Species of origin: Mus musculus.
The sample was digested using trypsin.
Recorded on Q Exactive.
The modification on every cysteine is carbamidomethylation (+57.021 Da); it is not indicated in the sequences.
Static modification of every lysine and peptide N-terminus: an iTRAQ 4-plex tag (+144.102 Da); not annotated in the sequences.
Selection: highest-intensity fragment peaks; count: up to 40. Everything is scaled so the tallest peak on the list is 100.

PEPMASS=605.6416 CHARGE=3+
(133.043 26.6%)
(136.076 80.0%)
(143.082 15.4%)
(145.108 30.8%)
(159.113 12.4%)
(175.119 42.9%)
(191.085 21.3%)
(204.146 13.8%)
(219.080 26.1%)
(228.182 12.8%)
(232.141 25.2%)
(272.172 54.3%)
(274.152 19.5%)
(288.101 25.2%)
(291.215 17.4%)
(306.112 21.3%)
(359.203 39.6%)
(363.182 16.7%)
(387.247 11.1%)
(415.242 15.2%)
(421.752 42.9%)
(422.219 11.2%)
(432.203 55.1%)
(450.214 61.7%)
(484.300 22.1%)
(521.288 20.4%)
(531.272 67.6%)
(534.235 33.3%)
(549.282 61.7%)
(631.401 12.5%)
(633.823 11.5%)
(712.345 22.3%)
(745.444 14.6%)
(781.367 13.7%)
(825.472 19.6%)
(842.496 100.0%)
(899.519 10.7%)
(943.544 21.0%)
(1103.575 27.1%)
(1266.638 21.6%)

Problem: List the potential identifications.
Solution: SMSVYCTPNKPSR
Match probability: 99%

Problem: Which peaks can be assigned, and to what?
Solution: 175.119 (y1) | 359.203 (y3) | 631.401 (y4) | 745.444 (y5) | 842.496 (y6) | 421.752 (y6²⁺) | 943.544 (y7) | 1103.575 (y8) | 1266.638 (y9) | 633.823 (y9²⁺) | 232.141 (b1) | 363.182 (b2) | 450.214 (b3) | 549.282 (b4) | 712.345 (b5) | 825.472 (y6-NH3) | 432.203 (b3-H2O) | 531.272 (b4-H2O) | 204.146 (a1) | 422.219 (a3) | 521.288 (a4) | 191.085 (internal MS-CO) | 219.080 (internal MS) | 387.247 (internal NK) | 484.300 (internal PNK) | 133.043 (imm C(cam)) | 136.076 (imm Y) | 145.108 (intact tag)

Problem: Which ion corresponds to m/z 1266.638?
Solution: The ion y9 accounts for m/z 1266.638: the last 9 residues (YCTPNKPSR), charge 1+.

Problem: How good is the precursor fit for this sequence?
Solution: The mass error is -1.6 ppm, as the calculated m/z is 605.6426.

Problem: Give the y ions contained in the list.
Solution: y1, y3, y4, y5, y6, y7, y8 and y9.